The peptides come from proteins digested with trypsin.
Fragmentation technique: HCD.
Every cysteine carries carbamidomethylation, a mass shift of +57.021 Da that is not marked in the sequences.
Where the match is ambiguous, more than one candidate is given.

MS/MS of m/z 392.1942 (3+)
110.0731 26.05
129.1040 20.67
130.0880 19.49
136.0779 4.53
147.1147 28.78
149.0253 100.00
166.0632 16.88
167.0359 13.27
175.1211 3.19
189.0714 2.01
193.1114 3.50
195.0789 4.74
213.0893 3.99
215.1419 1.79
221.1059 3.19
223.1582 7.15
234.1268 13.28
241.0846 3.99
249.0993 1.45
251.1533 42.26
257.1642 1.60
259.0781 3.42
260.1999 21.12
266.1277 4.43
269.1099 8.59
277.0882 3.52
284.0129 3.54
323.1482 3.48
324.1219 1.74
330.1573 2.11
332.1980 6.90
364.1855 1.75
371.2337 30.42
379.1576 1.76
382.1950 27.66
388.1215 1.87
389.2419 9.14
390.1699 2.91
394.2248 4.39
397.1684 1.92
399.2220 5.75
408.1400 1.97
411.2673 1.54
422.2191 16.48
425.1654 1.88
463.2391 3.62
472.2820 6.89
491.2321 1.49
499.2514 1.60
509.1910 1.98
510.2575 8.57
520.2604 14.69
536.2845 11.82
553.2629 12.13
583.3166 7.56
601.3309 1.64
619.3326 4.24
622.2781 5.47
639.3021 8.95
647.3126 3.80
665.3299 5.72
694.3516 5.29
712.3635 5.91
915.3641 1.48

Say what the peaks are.
147.1147 → y1
260.1999 → y2
389.2419 → y3
536.2845 → y4
665.3299 → y5
251.1533 → b2
382.1950 → b3
510.2575 → b4
639.3021 → b5
915.3641 → b7
129.1040 → y1-H2O
130.0880 → y1-NH3
371.2337 → y3-H2O
472.2820 → y4-CH4SO
601.3309 → y5-CH4SO
647.3126 → y5-H2O
364.1855 → b3-H2O
622.2781 → b5-NH3
223.1582 → a2
259.0781 → internal EM[Oxidation]-H2O
269.1099 → internal HM
277.0882 → internal EM[Oxidation]
397.1684 → internal HMQ
110.0731 → immonium H

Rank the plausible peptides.
IHMQEM[Oxidation]ELK - 99%

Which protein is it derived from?
RalBP1-associated Eps domain-containing protein 1 (REPS1, Q96D71), residues 463 to 471.

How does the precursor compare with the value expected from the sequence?
Calculation gives m/z 392.1913, hence an error of +7.3 ppm.

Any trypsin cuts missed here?
Zero.